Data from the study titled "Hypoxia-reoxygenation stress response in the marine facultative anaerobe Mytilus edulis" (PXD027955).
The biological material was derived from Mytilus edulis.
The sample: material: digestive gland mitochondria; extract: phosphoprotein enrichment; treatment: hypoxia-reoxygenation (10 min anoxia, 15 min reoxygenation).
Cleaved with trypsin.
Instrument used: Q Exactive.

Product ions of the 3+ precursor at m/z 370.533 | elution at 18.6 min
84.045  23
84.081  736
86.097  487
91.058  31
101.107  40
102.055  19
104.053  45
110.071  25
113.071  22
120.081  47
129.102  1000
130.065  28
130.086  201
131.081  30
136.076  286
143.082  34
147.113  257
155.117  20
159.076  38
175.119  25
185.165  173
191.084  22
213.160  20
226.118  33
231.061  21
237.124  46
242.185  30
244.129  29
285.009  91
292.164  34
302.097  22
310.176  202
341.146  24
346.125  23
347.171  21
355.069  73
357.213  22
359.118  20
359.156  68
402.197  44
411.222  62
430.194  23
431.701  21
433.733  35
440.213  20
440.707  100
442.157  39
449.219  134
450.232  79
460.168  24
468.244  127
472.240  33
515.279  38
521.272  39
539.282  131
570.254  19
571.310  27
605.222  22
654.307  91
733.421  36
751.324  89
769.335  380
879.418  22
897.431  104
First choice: VIKDDAGTYK
ID confidence: confident, 99%
Other possibilities: none
Mods: none
Calculated monoisotopic mass: 1108.5764 Da
Share of listed intensity explained: 85%
Cleavages seen: 8 of 9
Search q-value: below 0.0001
Source protein: NCAM (MEDL_9544, A0A8S3QLI7)
Residues: 265-274
Organism: Mytilus edulis
Order not shown by the fragments: V1-I2
Labelled peaks: y1+ (147.113), y2+ (310.176), y3+ (411.222), y4+ (468.244), y5+ (539.282), y6+ (654.307), y7+ (769.335), y8+ (897.431), y8++ (449.219), b2+ (213.160), b5+ (571.310), y1-H2O+ (129.102), y1-NH3+ (130.086), y2-H2O+ (292.164), y4-H2O+ (450.232), y5-H2O+ (521.272), y7-H2O+ (751.324), y8-H2O+ (879.418), y8-H2O++ (440.213), y8-NH3++ (440.707), a2+ (185.165), internal GT-CO (131.081), internal GT (159.076), internal DD (231.061), internal IK (242.185), internal KD (244.129), internal DDA (302.097), internal IKD (357.213), internal DDAG (359.118), internal KDD (359.156), internal KDDA (430.194), internal IKDD (472.240), imm. K-NH3 (84.081), imm. L/I (86.097), imm. K (101.107), imm. Y (136.076)